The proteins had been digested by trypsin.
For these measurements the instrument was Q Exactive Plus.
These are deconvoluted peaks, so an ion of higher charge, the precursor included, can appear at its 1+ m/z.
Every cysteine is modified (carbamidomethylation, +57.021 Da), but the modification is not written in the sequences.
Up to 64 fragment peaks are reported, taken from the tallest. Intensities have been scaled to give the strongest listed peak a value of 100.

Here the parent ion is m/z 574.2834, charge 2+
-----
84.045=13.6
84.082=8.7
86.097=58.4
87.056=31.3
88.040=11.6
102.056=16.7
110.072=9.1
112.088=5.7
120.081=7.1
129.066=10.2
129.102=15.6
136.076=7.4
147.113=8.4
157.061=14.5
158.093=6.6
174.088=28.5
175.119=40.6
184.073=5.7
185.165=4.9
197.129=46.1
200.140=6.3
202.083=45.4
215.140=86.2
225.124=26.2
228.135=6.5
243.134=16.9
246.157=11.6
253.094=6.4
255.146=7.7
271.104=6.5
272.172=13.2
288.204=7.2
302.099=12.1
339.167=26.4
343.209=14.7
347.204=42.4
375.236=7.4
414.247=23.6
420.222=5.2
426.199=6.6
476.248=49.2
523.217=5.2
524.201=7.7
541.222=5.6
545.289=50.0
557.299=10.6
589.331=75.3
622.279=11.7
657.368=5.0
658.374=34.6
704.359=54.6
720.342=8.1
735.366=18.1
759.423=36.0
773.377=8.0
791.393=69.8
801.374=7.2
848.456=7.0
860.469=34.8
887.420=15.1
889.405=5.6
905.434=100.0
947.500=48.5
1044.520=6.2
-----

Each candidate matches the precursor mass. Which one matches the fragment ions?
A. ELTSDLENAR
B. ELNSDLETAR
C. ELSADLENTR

Result: B, ELNSDLETAR. Number of matched b and y ions: 4 for A, 9 for B and 3 for C.

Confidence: near certain
Peak identities: imm. E-H2O 84.05, imm. L/I 86.10, imm. N 87.06, imm. D 88.04, a(1) 102.06, imm. R-NH3 112.09, y(1)-NH3 158.09, internal-NS-CO 174.09, y(1) 175.12, internal-NS-H2O 184.07, internal-LN-CO 200.14, internal-NS 202.08, a(2) 215.14, b(2)-H2O 225.12, internal-LN 228.14, b(2) 243.13, y(2) 246.16, b(3)-H2O 339.17, y(3) 347.20, b(4)-H2O 426.20, y(4) 476.25, b(5)-H2O 541.22, y(5) 589.33, y(6) 704.36, y(7)-H2O 773.38, y(7) 791.39, y(8)-H2O 887.42, y(8) 905.43